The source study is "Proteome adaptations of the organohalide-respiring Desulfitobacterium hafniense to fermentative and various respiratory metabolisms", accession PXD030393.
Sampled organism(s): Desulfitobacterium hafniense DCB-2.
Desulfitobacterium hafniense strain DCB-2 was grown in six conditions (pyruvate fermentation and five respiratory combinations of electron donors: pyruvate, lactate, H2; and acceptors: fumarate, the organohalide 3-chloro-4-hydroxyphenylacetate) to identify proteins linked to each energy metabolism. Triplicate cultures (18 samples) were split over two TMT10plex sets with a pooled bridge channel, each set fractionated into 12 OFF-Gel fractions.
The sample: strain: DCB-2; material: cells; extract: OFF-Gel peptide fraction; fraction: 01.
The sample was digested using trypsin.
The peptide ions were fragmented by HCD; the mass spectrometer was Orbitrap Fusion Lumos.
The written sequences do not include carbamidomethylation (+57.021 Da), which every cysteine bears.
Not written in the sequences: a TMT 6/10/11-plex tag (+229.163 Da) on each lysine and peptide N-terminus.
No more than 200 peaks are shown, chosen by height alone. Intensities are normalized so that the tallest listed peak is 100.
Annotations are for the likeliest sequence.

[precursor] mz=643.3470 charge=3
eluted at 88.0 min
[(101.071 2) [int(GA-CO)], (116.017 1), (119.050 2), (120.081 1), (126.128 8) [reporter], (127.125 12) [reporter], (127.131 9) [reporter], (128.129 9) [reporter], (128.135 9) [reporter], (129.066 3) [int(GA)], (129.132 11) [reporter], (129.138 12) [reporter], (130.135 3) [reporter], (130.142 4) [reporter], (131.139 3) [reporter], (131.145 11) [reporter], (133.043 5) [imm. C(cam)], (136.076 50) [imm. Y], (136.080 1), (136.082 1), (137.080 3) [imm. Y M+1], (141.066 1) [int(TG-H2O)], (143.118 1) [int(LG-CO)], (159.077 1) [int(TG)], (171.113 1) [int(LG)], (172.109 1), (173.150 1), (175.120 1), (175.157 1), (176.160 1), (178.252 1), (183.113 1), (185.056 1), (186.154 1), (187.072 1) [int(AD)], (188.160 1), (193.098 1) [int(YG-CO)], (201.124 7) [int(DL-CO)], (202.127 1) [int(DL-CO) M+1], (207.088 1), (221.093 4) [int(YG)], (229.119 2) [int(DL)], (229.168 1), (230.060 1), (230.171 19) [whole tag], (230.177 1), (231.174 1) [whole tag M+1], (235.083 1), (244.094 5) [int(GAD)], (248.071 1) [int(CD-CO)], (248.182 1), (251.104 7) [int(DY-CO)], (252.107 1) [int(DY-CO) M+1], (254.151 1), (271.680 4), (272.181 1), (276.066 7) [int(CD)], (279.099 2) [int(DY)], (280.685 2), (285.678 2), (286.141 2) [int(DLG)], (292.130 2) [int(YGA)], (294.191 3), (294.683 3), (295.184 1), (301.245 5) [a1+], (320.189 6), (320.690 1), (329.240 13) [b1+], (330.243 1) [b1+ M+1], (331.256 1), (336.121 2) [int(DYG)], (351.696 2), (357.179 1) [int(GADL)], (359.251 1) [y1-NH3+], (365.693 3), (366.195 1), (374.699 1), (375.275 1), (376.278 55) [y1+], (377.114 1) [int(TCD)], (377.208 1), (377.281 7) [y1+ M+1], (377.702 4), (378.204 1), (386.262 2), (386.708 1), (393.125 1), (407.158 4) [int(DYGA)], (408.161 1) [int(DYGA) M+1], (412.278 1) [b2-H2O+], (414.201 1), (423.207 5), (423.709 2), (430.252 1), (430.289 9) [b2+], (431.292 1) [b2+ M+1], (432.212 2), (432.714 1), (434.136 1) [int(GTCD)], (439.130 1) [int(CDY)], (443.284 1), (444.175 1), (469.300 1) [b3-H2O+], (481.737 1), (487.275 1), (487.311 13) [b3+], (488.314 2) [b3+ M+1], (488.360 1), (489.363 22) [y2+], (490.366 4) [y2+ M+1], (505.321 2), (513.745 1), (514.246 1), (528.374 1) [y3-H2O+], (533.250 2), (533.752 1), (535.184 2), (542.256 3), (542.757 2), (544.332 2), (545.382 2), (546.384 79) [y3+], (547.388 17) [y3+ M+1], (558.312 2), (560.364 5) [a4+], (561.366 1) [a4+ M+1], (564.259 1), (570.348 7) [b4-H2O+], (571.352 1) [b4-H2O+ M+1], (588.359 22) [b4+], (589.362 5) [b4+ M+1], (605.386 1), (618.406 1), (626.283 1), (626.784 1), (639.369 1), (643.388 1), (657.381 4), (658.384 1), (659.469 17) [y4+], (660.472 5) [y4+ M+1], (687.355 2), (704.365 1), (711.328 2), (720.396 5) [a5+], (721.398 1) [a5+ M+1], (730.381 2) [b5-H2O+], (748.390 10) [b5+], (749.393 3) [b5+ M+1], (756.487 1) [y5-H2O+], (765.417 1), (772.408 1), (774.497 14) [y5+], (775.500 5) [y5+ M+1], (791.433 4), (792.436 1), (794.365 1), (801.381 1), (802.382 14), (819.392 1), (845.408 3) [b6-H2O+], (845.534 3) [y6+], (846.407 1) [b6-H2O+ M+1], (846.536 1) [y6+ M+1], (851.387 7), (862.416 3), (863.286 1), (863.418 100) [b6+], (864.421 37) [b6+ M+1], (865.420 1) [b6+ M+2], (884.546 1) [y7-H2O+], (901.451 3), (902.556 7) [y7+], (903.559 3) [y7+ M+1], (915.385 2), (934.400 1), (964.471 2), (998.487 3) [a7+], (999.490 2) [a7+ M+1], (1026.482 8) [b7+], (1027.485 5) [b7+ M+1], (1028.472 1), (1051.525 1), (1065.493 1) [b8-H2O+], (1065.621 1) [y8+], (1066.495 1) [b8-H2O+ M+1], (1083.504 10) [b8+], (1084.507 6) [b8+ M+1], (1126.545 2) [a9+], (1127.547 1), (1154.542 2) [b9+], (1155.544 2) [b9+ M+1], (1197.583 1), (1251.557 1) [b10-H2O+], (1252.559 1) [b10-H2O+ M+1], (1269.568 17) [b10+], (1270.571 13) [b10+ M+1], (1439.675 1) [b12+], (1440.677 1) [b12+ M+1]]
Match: VTGTCDYGADLGIK
Posterior probability: 0.99
Molecular formula: C78[13C]8H140N18[15N]2O27S; Error: +3.4 ppm; Intensity explained: 83%; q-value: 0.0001; Source protein: Aldehyde oxidase and xanthine dehydrogenase molybdopterin binding (Dhaf_3146, B8G1B6); Position in protein: 189-202; Precursor neutral mass: 1927.019 Da; Order not fixed by the main ion series: none
Likely co-fragmented peptide: AEGAEDVIGM[Oxidation]FCQTR/3 at m/z 643.64, with 175.120 = y1+ | 430.252 = b2+ | 487.275 = b3+ | 558.312 = b4+ | 564.259 = y4+ | 687.355 = b5+ | 711.328 = y5+ | 802.382 = b6+ | 901.451 = b7+ | 915.385 = y7+ | 1028.472 = y8+ | 1127.547 = y9+